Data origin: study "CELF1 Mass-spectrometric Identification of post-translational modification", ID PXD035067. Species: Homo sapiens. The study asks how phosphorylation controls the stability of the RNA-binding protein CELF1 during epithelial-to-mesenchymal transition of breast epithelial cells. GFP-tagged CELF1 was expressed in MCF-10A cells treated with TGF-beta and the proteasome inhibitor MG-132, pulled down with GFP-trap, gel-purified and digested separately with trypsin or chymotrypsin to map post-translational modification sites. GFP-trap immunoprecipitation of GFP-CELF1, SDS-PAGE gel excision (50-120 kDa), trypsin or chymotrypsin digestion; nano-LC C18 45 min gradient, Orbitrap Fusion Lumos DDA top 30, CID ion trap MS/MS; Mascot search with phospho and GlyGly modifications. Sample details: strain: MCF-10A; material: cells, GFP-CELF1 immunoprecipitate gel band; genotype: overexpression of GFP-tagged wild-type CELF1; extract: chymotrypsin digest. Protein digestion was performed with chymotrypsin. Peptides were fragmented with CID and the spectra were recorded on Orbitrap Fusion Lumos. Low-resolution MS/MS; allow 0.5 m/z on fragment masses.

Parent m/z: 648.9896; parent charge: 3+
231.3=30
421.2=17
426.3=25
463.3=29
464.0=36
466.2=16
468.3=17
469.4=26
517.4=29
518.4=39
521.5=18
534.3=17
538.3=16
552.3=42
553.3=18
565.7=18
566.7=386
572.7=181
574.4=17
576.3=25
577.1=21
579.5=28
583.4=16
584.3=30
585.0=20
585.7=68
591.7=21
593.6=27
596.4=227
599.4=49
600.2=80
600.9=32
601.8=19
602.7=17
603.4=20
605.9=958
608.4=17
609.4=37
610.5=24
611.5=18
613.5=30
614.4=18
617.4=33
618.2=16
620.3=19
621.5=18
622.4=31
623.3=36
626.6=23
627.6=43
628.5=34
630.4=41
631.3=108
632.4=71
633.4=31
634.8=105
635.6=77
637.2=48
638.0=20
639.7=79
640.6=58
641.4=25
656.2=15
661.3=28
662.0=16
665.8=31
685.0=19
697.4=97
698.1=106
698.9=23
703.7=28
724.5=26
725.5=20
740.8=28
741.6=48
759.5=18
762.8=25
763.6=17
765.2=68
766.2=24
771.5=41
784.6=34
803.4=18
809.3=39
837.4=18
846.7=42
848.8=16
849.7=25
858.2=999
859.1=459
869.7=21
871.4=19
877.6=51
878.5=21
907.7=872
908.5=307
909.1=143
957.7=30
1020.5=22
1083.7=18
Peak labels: {"b15++": 858.2, "b16++": 907.7, "b15+++": 572.7, "y16++": 909.1, "b12++": 697.4, "y5": 552.3, "y2": 231.3, "b8++": 463.3, "b10++": 576.3, "y9": 1020.5, "y5 isotope": 553.3}
Candidate: KGETKAFYPEEISSM(+15.99)VL (prob. 99%)
PTMs: oxidation on M15; Calculated monoisotopic mass: 1943.9550 Da; Error: -4.1 ppm; Share of listed intensity explained: 33%; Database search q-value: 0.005; Protein: Heat shock 70 kDa protein 1A (HSPA1A, P0DMV8); Location: 108-124; Neutral mass: 1943.947 Da